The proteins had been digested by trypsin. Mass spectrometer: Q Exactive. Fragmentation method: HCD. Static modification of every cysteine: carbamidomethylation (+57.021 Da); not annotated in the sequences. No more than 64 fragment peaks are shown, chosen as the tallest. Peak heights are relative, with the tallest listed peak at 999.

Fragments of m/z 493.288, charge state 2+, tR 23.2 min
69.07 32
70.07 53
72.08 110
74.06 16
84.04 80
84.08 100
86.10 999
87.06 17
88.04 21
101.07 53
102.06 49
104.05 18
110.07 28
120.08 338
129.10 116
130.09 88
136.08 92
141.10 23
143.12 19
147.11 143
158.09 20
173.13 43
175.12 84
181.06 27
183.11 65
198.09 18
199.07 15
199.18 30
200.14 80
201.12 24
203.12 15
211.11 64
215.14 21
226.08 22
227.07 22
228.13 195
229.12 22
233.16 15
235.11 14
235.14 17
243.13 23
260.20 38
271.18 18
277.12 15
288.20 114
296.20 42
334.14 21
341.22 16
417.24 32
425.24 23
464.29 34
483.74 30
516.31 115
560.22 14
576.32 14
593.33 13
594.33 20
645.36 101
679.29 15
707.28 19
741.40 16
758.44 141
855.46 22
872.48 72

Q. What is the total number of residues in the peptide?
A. The peptide is 8 residues long.

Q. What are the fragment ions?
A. 175.12 [y1 +R]; 288.20 [y2 +I]; 417.24 [y3 +E]; 516.31 [y4 +V]; 645.36 [y5 +E]; 758.44 [y6 +L]; 872.48 [y7 +N]; 228.13 [b2 +IN]; 341.22 [b3 +L]; 158.09 [y1-17]; 271.18 [y2-17]; 855.46 [y7-17]; 211.11 [b2-17]; 200.14 [a2]; 201.12 [int. EV-28]; 215.14 [int. LE-28]; 229.12 [int. EV]; 243.13 [int. LE]; 72.08 [imm V]; 84.04 [imm E-18]; 86.10 [imm L/I]; 87.06 [imm N]; 102.06 [imm E]

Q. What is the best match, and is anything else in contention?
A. INLEVEIR (99%)

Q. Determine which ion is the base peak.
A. Assignment for m/z 86.10: imm L/I, i.e. the immonium ion of leucine or isoleucine.